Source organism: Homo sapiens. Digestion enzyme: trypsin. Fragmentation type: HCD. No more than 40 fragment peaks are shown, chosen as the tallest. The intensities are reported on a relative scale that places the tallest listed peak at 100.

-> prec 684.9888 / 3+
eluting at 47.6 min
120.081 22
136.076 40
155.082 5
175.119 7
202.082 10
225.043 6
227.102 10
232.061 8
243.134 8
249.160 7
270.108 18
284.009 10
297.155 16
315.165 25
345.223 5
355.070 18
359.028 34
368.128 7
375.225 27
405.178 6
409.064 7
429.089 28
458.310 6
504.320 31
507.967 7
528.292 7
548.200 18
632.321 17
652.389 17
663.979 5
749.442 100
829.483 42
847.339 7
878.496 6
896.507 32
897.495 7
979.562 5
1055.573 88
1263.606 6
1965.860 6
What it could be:
* PGDYDELGYM[+15.9949]FPGHLGLR [confident]
Modifications: oxidation on M10 | Monoisotopic mass: 2051.9411 Da | Mass error: +1.7 ppm | Cleavages seen: 11 of 17 | From protein: Putative protein MSS51 homolog, mitochondrial (MSS51, Q4VC12) | Protein positions: 280-297 | Stretches of unproven order: P1-G2, Y4-D5, E6-L7, Y9-M10, G13-H14, G16-L17
Annotated peaks:
120.081 22 <imm. F>
136.076 40 <imm. Y>
155.082 5 <b2+>
175.119 7 <y1+>
202.082 10 <?>
225.043 6 <?>
227.102 10 <?>
232.061 8 <?>
243.134 8 <internal EL>
249.160 7 <?>
270.108 18 <b3+>
284.009 10 <?>
297.155 16 <?>
315.165 25 <?>
345.223 5 <y3+>
355.070 18 <?>
359.028 34 <?>
368.128 7 <internal GYM[+15.9949]>
375.225 27 <y7++>
405.178 6 <?>
409.064 7 <?>
429.089 28 <?>
458.310 6 <y4+>
504.320 31 <?>
507.967 7 <?>
528.292 7 <?>
548.200 18 <b5+>
632.321 17 <y11++>
652.389 17 <y6+>
663.979 5 <?>
749.442 100 <y7+>
829.483 42 <?>
847.339 7 <b8+>
878.496 6 <?>
896.507 32 <y8+>
897.495 7 <?>
979.562 5 <?>
1055.573 88 <?>
1263.606 6 <?>
1965.860 6 <?>